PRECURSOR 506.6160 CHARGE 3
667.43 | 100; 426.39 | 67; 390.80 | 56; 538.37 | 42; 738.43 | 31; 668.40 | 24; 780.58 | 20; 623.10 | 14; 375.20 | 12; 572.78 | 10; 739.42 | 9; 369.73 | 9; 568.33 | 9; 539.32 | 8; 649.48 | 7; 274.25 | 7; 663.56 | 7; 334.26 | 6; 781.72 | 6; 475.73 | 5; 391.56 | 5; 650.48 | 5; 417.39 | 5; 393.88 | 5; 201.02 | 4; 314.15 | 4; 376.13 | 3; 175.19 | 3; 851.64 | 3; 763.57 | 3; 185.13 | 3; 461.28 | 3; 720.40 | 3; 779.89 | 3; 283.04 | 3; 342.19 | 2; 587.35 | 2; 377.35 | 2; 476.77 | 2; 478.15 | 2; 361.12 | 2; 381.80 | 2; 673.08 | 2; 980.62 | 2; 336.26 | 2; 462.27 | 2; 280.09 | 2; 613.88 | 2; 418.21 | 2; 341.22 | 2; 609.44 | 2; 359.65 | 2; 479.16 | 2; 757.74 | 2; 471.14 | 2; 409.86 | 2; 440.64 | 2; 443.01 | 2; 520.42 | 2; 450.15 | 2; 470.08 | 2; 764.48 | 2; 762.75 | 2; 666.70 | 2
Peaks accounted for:
- 175.19: y1 +R
- 274.25: y2 +V
- 375.20: y3 +T
- 538.37: y4 +Y
- 738.43: y6 +AE
- 369.73: y6++
- 475.73: y8++ +VI
- 342.19: b3 +K[Carbamyl]VA
- 568.33: b5 +PE
- 780.58: b7 +VI
- 390.80: b7++
- 980.62: b9 +AE
- 572.78: b10++ +Y
- 623.10: b11++ +T
- 720.40: y6-H2O
- 381.80: b7-H2O++
- 426.39: y7++ or b8++
- 667.43: y5 or b6
- 376.13: y3 isotope
- 539.32: y4 isotope
- 739.42: y6 isotope
- 781.72: b7 isotope
Suggested sequence: K[Carbamyl]VAPEVIAEYTVR, fair; or [Carbamyl]-KVAPEVIAEYTVR, speculative
The site of the modification is ambiguous.
Observed mass: 1516.826 Da

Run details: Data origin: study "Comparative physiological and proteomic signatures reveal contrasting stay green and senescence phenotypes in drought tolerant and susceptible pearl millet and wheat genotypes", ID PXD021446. Species listed for the study: Triticum aestivum and [Pennisetum] glaucum subsp. monodii. Sample details: extract: total protein, SDS-PAGE pre-fractionated, in-gel tryptic digest. The digestion used trypsin. Instrument: LTQ Orbitrap Elite; fragmentation: CID. Low-resolution MS/MS; allow 0.5 m/z on fragment masses.